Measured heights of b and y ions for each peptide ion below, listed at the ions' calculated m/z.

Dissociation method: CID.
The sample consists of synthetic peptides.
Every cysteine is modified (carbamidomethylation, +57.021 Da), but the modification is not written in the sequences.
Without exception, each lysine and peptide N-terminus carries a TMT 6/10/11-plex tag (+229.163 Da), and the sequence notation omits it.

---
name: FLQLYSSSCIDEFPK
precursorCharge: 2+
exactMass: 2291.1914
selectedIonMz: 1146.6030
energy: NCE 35
mz_values: [376.276, 377.239, 473.328, 490.323, 618.381, 620.397, 731.465, 749.440, 781.374, 864.466, 894.529, 901.945, 977.551, 981.561, 1068.593, 1137.581, 1155.625, 1224.613, 1311.645, 1315.655, 1398.677, 1428.740, 1543.766, 1561.741, 1672.809, 1674.825, 1802.883, 1819.877, 1915.967, 1916.930]
intensity_values: [184, 122, 897, 163, 449, 306, 652, 591, 20, 224, 489, 20, 102, 306, 245, 285, 61, 265, 265, 122, 550, 204, 999, 489, 550, 265, 204, 836, 163, 82]
ion: ["y_1", "b_1", "y_2", "b_2", "b_3", "y_3", "b_4", "y_4", "y_11++", "y_5", "b_5", "y_13++", "y_6", "b_6", "b_7", "y_7", "b_8", "y_8", "y_9", "b_9", "y_10", "b_10", "b_11", "y_11", "b_12", "y_12", "y_13", "b_13", "y_14", "b_14"]

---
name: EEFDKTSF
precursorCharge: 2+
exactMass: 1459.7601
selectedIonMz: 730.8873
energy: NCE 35
mz_values: [359.213, 487.263, 488.255, 554.308, 604.832, 635.324, 648.348, 711.424, 750.351, 826.451, 973.519, 1102.562]
intensity_values: [130, 10, 210, 220, 170, 80, 310, 979, 999, 100, 230, 180]
ion: ["b_1", "y_6++", "b_2", "b_5++", "b_6++", "b_3", "b_7++", "y_4", "b_4", "y_5", "y_6", "y_7"]

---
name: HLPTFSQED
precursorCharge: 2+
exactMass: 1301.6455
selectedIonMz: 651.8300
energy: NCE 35
mz_values: [263.087, 339.710, 391.146, 413.245, 456.761, 478.178, 520.790, 577.366, 585.311, 625.246, 678.414, 825.482, 912.514, 1040.573]
intensity_values: [30, 10, 20, 80, 50, 50, 270, 30, 999, 40, 20, 250, 100, 50]
ion: ["y_2", "b_4++", "y_3", "b_5++", "b_6++", "y_4", "b_7++", "b_3", "b_8++", "y_5", "b_4", "b_5", "b_6", "b_7"]

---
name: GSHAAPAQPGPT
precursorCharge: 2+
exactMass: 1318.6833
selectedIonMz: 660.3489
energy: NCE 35
mz_values: [217.118, 274.140, 371.193, 411.227, 475.256, 499.251, 511.283, 523.783, 552.293, 582.320, 600.820, 653.357, 667.341, 738.378, 809.415, 821.447, 949.505, 1103.579]
intensity_values: [110, 30, 490, 10, 120, 20, 20, 20, 180, 70, 50, 170, 30, 30, 10, 70, 999, 30]
ion: ["y_2", "y_3", "y_4", "b_7++", "b_8++", "y_5", "b_3", "b_9++", "b_10++", "b_4", "b_11++", "b_5", "y_7", "y_8", "y_9", "b_7", "b_8", "b_10"]

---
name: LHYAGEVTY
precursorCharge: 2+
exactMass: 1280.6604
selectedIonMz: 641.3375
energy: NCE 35
mz_values: [283.129, 343.254, 357.710, 382.197, 386.221, 450.742, 480.313, 500.277, 550.801, 568.261, 714.414, 771.435, 802.362, 900.478, 999.546]
intensity_values: [124, 21, 51, 21, 51, 989, 93, 999, 783, 10, 134, 41, 31, 206, 299]
ion: ["y_2", "b_1", "b_4++", "y_3", "b_5++", "b_6++", "b_2", "b_7++", "b_8++", "y_5", "b_4", "b_5", "y_7", "b_6", "b_7"]

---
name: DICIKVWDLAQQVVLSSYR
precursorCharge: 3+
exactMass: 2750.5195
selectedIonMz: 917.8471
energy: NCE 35
mz_values: [345.197, 425.214, 458.281, 512.246, 544.831, 594.365, 618.312, 625.330, 687.404, 724.399, 731.396, 744.918, 782.910, 801.460, 823.467, 832.444, 836.978, 901.008, 951.526, 965.037, 1011.073, 1014.571, 1064.105, 1067.615, 1079.584, 1088.654, 1120.647, 1147.630, 1150.621, 1164.163, 1187.722, 1204.172, 1263.706, 1289.211, 1373.802, 1378.733, 1488.828, 1564.812, 1601.913, 1663.880, 1672.950]
intensity_values: [87, 22, 43, 109, 250, 293, 54, 119, 195, 163, 43, 999, 22, 206, 163, 11, 369, 98, 152, 348, 76, 293, 250, 43, 141, 22, 130, 98, 163, 43, 33, 163, 576, 65, 22, 109, 22, 109, 11, 33, 11]
ion: ["b_1", "y_3", "b_2", "y_4", "b_5++", "b_6++", "b_3", "y_5", "b_7++", "y_6", "b_4", "b_8++", "y_13++", "b_9++", "y_7", "y_14++", "b_10++", "b_11++", "y_8", "b_12++", "y_15++", "b_13++", "b_14++", "y_16++", "y_9", "b_5", "b_15++", "y_17++", "y_10", "b_16++", "b_6", "y_18++", "y_11", "b_18++", "b_7", "y_12", "b_8", "y_13", "b_9", "y_14", "b_10"]

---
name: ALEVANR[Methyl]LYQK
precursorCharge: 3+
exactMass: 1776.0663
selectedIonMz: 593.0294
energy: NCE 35
mz_values: [188.642, 252.671, 301.207, 334.202, 376.276, 390.744, 414.291, 475.803, 499.303, 504.334, 532.824, 543.334, 555.845, 568.343, 617.877, 637.377, 642.402, 667.398, 682.398, 701.406, 713.440, 738.940, 780.482, 827.482, 950.598, 997.599, 1064.641, 1110.683, 1135.678, 1273.747, 1401.805]
intensity_values: [40, 10, 260, 40, 509, 20, 230, 80, 240, 579, 190, 849, 70, 160, 779, 130, 549, 999, 500, 320, 509, 549, 629, 300, 20, 20, 10, 20, 10, 30, 10]
ion: ["y_1++", "y_2++", "b_1", "y_3++", "y_1", "y_4++", "b_2", "y_5++", "b_7++", "y_2", "y_6++", "b_3", "b_8++", "y_7++", "y_8++", "b_9++", "b_4", "y_3", "y_9++", "b_10++", "b_5", "y_10++", "y_4", "b_6", "y_5", "b_7", "y_6", "b_8", "y_7", "b_9", "b_10"]

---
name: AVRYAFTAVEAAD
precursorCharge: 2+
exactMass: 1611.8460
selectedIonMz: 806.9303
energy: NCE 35
mz_values: [400.276, 469.276, 519.800, 555.319, 556.377, 575.267, 604.853, 656.830, 669.374, 676.315, 704.893, 719.440, 740.411, 790.477, 937.546, 1038.593, 1109.630, 1208.699, 1337.741]
intensity_values: [10, 10, 30, 140, 20, 10, 220, 10, 979, 40, 999, 20, 559, 40, 30, 30, 60, 80, 40]
ion: ["b_2", "b_6++", "b_7++", "b_8++", "b_3", "y_6", "b_9++", "y_12++", "b_10++", "y_7", "b_11++", "b_4", "b_12++", "b_5", "b_6", "b_7", "b_8", "b_9", "b_10"]

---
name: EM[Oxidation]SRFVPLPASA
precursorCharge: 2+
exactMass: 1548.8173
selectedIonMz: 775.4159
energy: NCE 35
mz_values: [248.124, 345.177, 359.213, 458.261, 498.263, 506.248, 546.789, 555.314, 593.280, 603.331, 651.858, 654.382, 687.376, 730.892, 749.381, 801.451, 896.450, 957.552, 995.518, 1044.584, 1092.571, 1191.619, 1205.655, 1373.745]
intensity_values: [20, 929, 160, 110, 130, 60, 140, 539, 40, 719, 270, 100, 999, 529, 70, 20, 80, 70, 879, 90, 10, 100, 799, 30]
ion: ["y_3", "y_4", "b_1", "y_5", "b_6++", "b_2", "b_7++", "y_6", "b_3", "b_8++", "b_9++", "y_7", "b_10++", "b_11++", "b_4", "y_8", "b_5", "y_9", "b_6", "y_10", "b_7", "y_11", "b_8", "b_10"]

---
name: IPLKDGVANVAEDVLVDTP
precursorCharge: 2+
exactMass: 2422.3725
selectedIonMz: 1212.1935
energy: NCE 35
mz_values: [683.927, 733.461, 768.979, 833.501, 891.014, 910.649, 940.548, 997.090, 1025.676, 1046.625, 1104.138, 1154.662, 1181.766, 1252.803, 1366.846, 1398.711, 1465.914, 1536.951, 1665.994, 1781.021, 1880.089]
intensity_values: [50, 80, 80, 140, 629, 40, 480, 999, 420, 759, 979, 789, 50, 40, 30, 20, 60, 40, 20, 30, 40]
ion: ["b_9++", "b_10++", "b_11++", "b_12++", "b_13++", "b_4", "b_14++", "b_15++", "b_5", "b_16++", "b_17++", "b_18++", "b_7", "b_8", "b_9", "y_14", "b_10", "b_11", "b_12", "b_13", "b_14"]

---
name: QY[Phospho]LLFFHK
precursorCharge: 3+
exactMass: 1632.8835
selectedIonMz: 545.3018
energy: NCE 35
mz_values: [257.171, 330.705, 358.229, 376.276, 404.239, 460.781, 513.335, 517.323, 601.258, 629.815, 638.838, 660.403, 714.343, 807.471, 827.427, 974.495, 1121.563]
intensity_values: [649, 480, 30, 709, 310, 40, 999, 110, 90, 200, 90, 280, 240, 80, 629, 440, 230]
ion: ["y_2++", "y_3++", "b_1", "y_1", "y_4++", "y_5++", "y_2", "y_6++", "b_2", "b_7++", "y_7++", "y_3", "b_3", "y_4", "b_4", "b_5", "b_6"]

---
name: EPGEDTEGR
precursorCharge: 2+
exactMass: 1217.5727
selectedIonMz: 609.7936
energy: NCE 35
mz_values: [175.119, 231.619, 232.140, 359.213, 361.183, 430.691, 456.266, 462.231, 513.287, 577.258, 642.330, 706.300, 757.357, 763.322, 858.404, 860.374, 987.447, 1044.468]
intensity_values: [20, 20, 300, 729, 20, 20, 30, 819, 70, 500, 180, 20, 859, 20, 80, 999, 400, 100]
ion: ["y_1", "y_4++", "y_2", "b_1", "y_3", "y_8++", "b_2", "y_4", "b_3", "y_5", "b_4", "y_6", "b_5", "y_7", "b_6", "y_8", "b_7", "b_8"]